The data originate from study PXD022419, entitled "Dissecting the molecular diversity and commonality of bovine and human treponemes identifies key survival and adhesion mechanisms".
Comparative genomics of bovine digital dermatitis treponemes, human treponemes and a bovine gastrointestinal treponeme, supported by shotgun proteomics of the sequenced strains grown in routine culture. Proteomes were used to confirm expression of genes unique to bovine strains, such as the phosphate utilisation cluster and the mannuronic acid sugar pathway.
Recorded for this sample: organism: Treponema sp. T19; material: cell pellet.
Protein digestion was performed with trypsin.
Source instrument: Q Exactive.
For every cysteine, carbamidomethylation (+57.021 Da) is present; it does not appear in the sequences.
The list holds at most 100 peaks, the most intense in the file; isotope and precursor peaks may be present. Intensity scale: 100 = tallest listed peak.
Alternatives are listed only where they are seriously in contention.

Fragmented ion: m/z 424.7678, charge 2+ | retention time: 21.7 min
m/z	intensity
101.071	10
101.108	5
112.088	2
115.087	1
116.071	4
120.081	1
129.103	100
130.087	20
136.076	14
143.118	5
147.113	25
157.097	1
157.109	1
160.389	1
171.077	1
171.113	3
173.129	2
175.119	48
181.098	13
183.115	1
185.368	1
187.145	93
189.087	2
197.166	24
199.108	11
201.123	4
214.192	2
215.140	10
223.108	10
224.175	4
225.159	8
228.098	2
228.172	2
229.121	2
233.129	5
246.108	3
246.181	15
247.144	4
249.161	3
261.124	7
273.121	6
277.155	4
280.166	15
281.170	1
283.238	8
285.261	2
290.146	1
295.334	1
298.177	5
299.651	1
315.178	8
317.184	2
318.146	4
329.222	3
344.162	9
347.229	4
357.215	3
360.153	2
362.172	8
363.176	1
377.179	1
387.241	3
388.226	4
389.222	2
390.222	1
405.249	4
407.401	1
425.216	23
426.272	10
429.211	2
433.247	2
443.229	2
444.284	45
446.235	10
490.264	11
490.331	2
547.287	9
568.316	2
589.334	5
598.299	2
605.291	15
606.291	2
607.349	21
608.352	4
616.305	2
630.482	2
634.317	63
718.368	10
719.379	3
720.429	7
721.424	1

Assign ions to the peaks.
101.108 (a1); 129.103 (y1-H2O); 130.087 (y1-NH3); 136.076 (Y immonium); 147.113 (y1); 214.192 (a2); 224.175 (b2-H2O); 225.159 (b2-NH3); 280.166 (internal-PSL-H2O); 281.170 (internal-PSL-H2O isotope); 298.177 (internal-PSL); 329.222 (y3-H2O); 347.229 (y3); 387.241 (b3-H2O); 388.226 (b3-NH3); 405.249 (b3); 426.272 (y4-H2O); 444.284 (y4); 589.334 (b5); 607.349 (y5); 608.352 (y5 isotope); 720.429 (y6)

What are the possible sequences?
#1 KIYPSLK (prob. 99%)

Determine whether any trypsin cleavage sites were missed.
Cleavage was missed after K1, for a total of 1.

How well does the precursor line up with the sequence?
The error is +5.1 ppm relative to the theoretical m/z of 424.7656.

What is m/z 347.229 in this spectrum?
The peak at m/z 347.229 is y3: the last 3 residues (SLK), charge 1+.

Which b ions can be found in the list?
b3 and b5.